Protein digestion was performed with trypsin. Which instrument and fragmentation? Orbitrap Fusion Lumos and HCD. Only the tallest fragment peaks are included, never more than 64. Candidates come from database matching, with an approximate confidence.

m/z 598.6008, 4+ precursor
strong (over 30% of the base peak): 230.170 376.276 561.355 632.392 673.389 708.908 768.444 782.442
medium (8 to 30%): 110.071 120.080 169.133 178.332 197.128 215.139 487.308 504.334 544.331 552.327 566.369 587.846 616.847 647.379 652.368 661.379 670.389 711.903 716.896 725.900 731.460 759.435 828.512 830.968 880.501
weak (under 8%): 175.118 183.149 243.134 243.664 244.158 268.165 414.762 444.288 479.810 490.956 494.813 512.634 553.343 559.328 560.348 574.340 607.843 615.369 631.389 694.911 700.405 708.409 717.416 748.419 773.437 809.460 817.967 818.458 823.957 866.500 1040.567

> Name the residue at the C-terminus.
Lysine, i.e. K.

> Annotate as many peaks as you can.
376.276 (y1+); 504.334 (y2+); 561.355 (y3+); 632.392 (y4+); 731.460 (y5+); 828.512 (y6+); 414.762 (y6++); 243.134 (b2+); 673.389 (b8++); 708.908 (b9++); 782.442 (b10++); 830.968 (b11++); 880.501 (b12++); 487.308 (y2-NH3+); 244.158 (y2-NH3++); 544.331 (y3-NH3+); 615.369 (y4-NH3+); 773.437 (b10-H2O++); 215.139 (a2+); 169.133 (PV-CO internal); 197.128 (PV internal); 268.165 (PVA internal); 574.340 (SEK(+229.16) internal); 120.080 (Imm-F); 230.170 (tag ion)

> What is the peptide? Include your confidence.
IESEK(+229.16)GK(+229.16)DAFPVAGQK(+229.16)
Reliability: firm, 99%
Runners-up: -